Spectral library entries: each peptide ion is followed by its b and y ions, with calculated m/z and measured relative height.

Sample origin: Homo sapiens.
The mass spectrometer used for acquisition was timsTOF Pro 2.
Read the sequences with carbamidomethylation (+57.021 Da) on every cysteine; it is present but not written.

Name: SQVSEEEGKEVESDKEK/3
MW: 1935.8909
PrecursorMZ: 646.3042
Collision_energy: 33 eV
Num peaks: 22
216.098 26 b2
315.166 11 b3
368.180 38 y6^2
402.198 29 b4
404.250 20 y3
574.793 22 y10^2
606.309 20 y5
660.284 37 b6
703.836 35 y12^2
735.352 26 y6
768.357 51 y13^2
789.326 26 b7
811.873 30 y14^2
834.420 12 y7
861.407 100 y15^2
925.437 30 y16^2
963.463 16 y8
974.443 14 b9
1091.558 10 y9
1103.485 9 b10
1148.579 16 y10
1406.665 20 y12

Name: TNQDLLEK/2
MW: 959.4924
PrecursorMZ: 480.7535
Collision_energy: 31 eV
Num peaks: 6
276.155 84 y2
389.239 89 y3
502.324 75 y4
617.350 100 y5
745.409 94 y6
859.452 89 y7

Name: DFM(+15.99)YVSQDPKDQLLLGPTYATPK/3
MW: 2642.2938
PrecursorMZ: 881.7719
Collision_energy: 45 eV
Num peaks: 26
244.166 49 y2
345.213 5 y3
410.138 50 b3
416.250 61 y4
417.721 75 y8^2
573.201 33 b4
579.314 27 y5
672.270 42 b5
735.814 34 b12^2
759.302 29 b6
777.414 60 y7
792.356 44 b13^2
821.464 78 y15^2
834.436 73 y8
848.898 100 b14^2
943.007 82 y17^2
947.520 31 y9
982.477 20 b17^2
986.523 83 y18^2
1002.387 43 b8
1036.057 46 y19^2
1060.604 13 y10
1117.589 40 y20^2
1191.106 53 y21^2
1342.562 37 b11
1470.621 28 b12

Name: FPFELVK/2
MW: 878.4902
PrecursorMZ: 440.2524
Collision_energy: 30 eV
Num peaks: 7
245.128 36 b2
246.181 61 y2
359.265 59 y3
488.308 34 y4
521.239 9 b4
635.376 64 y5
732.429 100 y6

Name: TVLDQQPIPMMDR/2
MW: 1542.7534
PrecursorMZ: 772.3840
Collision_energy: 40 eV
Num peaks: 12
421.186 49 y3
552.227 36 y4
557.293 32 b5
649.280 52 y5
685.352 45 b6
762.364 65 y6
859.416 100 y7
895.488 42 b8
987.475 92 y8
1115.534 28 y9
1230.561 37 y10
1343.645 22 y11

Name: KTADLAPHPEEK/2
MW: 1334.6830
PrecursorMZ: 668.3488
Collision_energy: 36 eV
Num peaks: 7
502.251 74 y4
600.335 90 b6
736.362 69 y6
834.447 100 b8
931.500 74 b9
1035.510 51 y9
1207.595 61 y11

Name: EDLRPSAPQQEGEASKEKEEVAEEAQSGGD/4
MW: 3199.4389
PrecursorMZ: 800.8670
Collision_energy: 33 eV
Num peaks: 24
248.088 38 y3
335.120 12 y4
433.722 34 b8^2
463.178 26 y5
497.751 58 b9^2
514.262 27 b4
534.215 32 y6
561.781 38 b10^2
626.302 45 b11^2
663.258 35 y7
754.852 5 b14^2
769.384 41 b7
792.301 35 y8
846.882 32 y16^2
863.338 34 y9
882.400 35 y17^2
975.432 70 y19^2
994.495 33 b9
1039.953 31 y20^2
1103.983 42 y21^2
1122.554 24 b10
1216.538 33 y23^2
1269.601 29 b23^2
1334.123 100 b24^2

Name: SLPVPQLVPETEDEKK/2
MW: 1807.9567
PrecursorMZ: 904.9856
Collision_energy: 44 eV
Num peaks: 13
298.176 73 b3
397.245 50 b4
622.356 93 b6
648.320 62 y5
735.440 42 b7
749.368 48 y6
834.508 48 b8
975.463 100 y8
1074.531 63 y9
1187.615 35 y10
1412.727 22 y12
1511.795 72 y13
1608.848 72 y14

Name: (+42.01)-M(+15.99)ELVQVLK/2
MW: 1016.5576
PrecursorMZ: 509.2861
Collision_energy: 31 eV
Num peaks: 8
260.197 20 y2
319.096 34 b2
359.265 11 y3
432.180 61 b3
487.324 74 y4
586.392 74 y5
699.476 38 y6
828.519 100 y7

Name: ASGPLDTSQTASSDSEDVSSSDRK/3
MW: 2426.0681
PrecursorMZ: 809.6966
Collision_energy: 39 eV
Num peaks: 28
303.214 72 y2
340.172 63 y6^2
426.235 37 b5
505.273 40 y4
555.257 37 y10^2
592.305 30 y5
642.309 17 b7
656.287 7 y12^2
679.337 71 y6
699.803 50 y13^2
735.321 37 y14^2
778.405 81 y7
785.845 36 y15^2
849.874 79 y16^2
857.400 100 b9
893.390 41 y17^2
893.432 45 y8
943.914 68 y18^2
1001.428 73 y19^2
1029.485 27 b11
1057.970 42 y20^2
1106.496 65 y21^2
1116.517 41 b12
1135.007 43 y22^2
1178.523 47 y23^2
1318.576 6 b14
1398.598 14 y13
1469.635 42 y14